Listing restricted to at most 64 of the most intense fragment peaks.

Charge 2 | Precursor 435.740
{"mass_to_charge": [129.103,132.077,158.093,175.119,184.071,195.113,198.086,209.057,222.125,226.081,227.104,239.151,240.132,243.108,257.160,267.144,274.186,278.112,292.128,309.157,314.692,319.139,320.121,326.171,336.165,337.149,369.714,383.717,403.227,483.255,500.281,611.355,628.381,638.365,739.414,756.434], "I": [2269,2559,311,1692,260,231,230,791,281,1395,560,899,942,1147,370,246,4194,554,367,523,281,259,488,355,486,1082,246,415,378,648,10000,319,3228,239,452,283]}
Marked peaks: 500.281 -> y4 | 274.186 -> y2 | 628.381 -> y5 | 175.119 -> y1 | 226.081 -> b2-NH3 | 243.108 -> b2 | 483.255 -> y4-NH3 | 739.414 -> y6-NH3 | 403.227 -> y3 | 257.160 -> y2-NH3 | 326.171 -> int(PEV) | 611.355 -> y5-NH3 | 158.093 -> y1-NH3 | 756.434 -> y6 | 314.692 -> y5++ | 369.714 -> y6-H2O++
Possible identities: {"NQKPEVR": "strong, 90%"}
Modified residues: none; Formula: C36H63N13O12; Theoretical neutral mass: 869.4719 Da; Share of listed intensity explained: 65%; Cleavages seen: 6 of 6; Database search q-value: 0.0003; Observed mass: 869.465 Da; Residues the ladder does not order: none

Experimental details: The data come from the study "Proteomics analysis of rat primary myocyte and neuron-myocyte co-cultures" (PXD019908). Taxon: Rattus norvegicus. Conditions of this sample: material: neonatal cardiomyocyte and sympathetic neuron co-culture cells; treatment: co-culture with sympathetic stellate neurons. The digesting enzyme was trypsin. The instrument was Q Exactive.